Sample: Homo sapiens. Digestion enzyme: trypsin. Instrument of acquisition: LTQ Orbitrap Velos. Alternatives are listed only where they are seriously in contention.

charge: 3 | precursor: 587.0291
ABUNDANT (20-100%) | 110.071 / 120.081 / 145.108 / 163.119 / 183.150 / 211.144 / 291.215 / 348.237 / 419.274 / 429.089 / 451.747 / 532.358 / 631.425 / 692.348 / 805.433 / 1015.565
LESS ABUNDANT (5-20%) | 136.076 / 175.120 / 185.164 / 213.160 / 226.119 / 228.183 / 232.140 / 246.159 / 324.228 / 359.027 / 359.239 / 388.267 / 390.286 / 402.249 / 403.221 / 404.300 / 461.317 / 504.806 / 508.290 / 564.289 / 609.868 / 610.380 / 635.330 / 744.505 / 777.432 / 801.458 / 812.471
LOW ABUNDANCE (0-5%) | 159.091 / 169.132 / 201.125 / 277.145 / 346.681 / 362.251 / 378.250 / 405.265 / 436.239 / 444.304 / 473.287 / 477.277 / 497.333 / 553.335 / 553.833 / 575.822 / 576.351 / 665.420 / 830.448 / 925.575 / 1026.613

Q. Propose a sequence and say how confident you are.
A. [iTRAQ4plex]-YQQAGLPLIVLAGK[iTRAQ4plex] (high)

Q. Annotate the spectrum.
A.
| m/z | ion |
|---|---|
| 136.076 | Imm-Y |
| 145.108 | cleaved tag |
| 183.150 | int. LP-CO |
| 185.164 | int. IV-CO |
| 211.144 | int. LP |
| 213.160 | int. IV |
| 291.215 | y1 |
| 324.228 | int. LPL |
| 348.237 | y2 |
| 402.249 | y3-NH3 |
| 419.274 | y3 |
| 532.358 | y4 |
| 564.289 | b3 |
| 631.425 | y5 |
| 635.330 | b4 |
| 692.348 | b5 |
| 744.505 | y6 |
| 777.432 | a6 |
| 805.433 | b6 |
| 1015.565 | b8 |

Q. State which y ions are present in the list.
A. y1, y2, y3, y4, y5 and y6.

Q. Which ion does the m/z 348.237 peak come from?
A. Peak m/z 348.237 -> y2: the last 2 residues (GK), charge 1+.